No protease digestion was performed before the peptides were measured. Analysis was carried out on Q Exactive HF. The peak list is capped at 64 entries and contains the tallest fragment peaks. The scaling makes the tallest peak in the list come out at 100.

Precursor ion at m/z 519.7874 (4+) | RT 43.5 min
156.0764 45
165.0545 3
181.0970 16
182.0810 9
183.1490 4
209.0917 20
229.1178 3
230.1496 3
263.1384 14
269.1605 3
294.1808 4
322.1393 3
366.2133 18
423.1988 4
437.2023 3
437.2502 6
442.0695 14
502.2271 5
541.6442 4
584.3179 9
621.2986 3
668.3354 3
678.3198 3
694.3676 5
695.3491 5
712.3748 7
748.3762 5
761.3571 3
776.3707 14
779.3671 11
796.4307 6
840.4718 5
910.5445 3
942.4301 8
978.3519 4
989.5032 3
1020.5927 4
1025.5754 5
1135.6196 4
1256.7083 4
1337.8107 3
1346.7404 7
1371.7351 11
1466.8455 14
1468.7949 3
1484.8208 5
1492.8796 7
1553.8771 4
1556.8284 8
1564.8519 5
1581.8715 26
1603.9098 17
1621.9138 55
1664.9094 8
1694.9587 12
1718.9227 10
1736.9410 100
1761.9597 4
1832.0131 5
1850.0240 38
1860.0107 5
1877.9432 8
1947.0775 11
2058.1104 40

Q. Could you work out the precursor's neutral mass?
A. A neutral mass of 2075.120 Da follows from (m/z − 1.00728) × 4.

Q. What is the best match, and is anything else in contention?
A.
* EPIDERGPIKTKQFAPIH (confidence 99%)

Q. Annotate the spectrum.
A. y1 (156.0764); b2-H2O (209.0917); int ID (229.1178); int KT (230.1496); y2 (269.1605); y3 (366.2133); b4-H2O (437.2023); y4 (437.2502); y5 (584.3179); int PIDERG (668.3354); y6-NH3 (695.3491); y6 (712.3748); b7-H2O (779.3671); y7 (840.4718); b9-H2O (989.5032); b12-H2O (1346.7404); y13 (1492.8796); y14-H2O (1603.9098); y14 (1621.9138); y15-H2O (1718.9227); y15 (1736.9410); y16-H2O (1832.0131); y16 (1850.0240); y17 (1947.0775)

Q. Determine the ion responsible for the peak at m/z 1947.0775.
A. The peak at m/z 1947.0775 belongs to y17, i.e. the last 17 residues (PIDERGPIKTKQFAPIH), charge 1+.

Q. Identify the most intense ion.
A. The ion observed at m/z 1736.9410 is y15. It represents the last 15 residues (DERGPIKTKQFAPIH), charge 1+.